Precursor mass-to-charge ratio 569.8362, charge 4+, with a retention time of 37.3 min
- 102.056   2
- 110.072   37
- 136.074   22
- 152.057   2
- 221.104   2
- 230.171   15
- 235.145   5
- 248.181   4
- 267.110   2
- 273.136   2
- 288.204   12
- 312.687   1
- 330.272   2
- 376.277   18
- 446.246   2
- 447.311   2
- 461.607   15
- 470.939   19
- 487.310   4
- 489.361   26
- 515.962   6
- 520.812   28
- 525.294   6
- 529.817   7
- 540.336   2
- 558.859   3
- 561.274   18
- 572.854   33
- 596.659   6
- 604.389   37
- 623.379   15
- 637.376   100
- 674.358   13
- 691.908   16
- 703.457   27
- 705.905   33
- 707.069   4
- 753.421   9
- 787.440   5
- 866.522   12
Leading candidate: [TMT6plex]-SEDLLK[TMT6plex]EHYVDLK[TMT6plex], 99%
Formula: C95[13C]12H173N20[15N]3O30
Precursor error: +5.5 ppm
Matched intensity: 76%
Bond coverage: 11 of 12
Precursor neutral mass: 2275.316 Da
Peptide ends: one end was not made by the enzyme
Stretches of unproven order: S1-E2
Matched peaks:
ion	m/z
immonium E	102.056
immonium H	110.072
immonium Y	136.074
tag ion	230.171
int. EH	267.110
y1	376.277
b2	446.246
b8^3	470.939
int. K[TMT6plex]E	487.310
y2	489.361
b9^3	525.294
b3	561.274
b6^2	572.854
b11^3	596.659
y3	604.389
b7^2	637.376
b4	674.358
y4	703.457
b8^2	705.905
b5	787.440
y5	866.522

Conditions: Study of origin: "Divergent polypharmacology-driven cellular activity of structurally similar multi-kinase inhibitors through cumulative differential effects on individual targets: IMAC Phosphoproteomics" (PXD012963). The biological source of the sample is Homo sapiens. Recorded for this sample: strain: NCI-H1155; material: cells; health: lung cancer cell line; dose: 1 µM; time: 3 h; extract: IMAC phosphopeptide enrichment; tmt channels: DMSO vehicle, foretinib, cabozantinib (duplicates each). Protein digestion was performed with trypsin. Data acquired on Q Exactive.